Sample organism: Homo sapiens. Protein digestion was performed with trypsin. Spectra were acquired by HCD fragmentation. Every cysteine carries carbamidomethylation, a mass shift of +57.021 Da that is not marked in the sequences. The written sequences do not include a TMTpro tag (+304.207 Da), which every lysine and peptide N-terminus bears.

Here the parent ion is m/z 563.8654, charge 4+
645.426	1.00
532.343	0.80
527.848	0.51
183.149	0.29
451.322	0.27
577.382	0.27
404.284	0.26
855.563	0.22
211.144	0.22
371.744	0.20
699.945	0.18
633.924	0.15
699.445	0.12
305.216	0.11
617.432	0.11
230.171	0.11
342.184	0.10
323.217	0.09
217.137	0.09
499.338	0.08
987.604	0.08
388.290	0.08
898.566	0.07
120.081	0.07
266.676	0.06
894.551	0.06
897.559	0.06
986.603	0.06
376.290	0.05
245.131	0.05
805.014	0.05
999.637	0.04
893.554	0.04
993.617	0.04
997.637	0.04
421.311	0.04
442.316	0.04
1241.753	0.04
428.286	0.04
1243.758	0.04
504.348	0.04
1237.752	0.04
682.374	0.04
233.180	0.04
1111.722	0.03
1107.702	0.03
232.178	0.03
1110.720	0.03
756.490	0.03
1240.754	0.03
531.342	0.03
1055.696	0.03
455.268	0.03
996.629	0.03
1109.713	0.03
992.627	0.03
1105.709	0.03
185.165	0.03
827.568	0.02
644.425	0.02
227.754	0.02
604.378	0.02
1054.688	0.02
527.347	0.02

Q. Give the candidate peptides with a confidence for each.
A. VQIPIMLVGNKK [very strong, 99%]

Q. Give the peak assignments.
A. 183.149 int IP-CO, 211.144 int IP, 217.137 int IM-CO, 245.131 int IM, 305.216 intact tag, 342.184 int PIM, 376.290 a(1), 404.284 b(1), 442.316 y(2)++, 451.322 y(1), 455.268 int IPIM, 499.338 y(3)++, 504.348 a(2), 527.848 y(4)++, 532.343 b(2), 577.382 y(5)++, 604.378 int GNK, 617.432 a(3), 633.924 y(6)++, 645.426 b(3), 699.445 y(7)++, 699.945 y(7)++ iso1, 827.568 a(5), 855.563 b(5), 986.603 b(6), 1054.688 y(4), 1055.696 y(4) iso1

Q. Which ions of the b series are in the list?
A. b1, b2, b3, b5 and b6.

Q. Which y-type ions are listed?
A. y1, y2, y3, y4, y5, y6 and y7.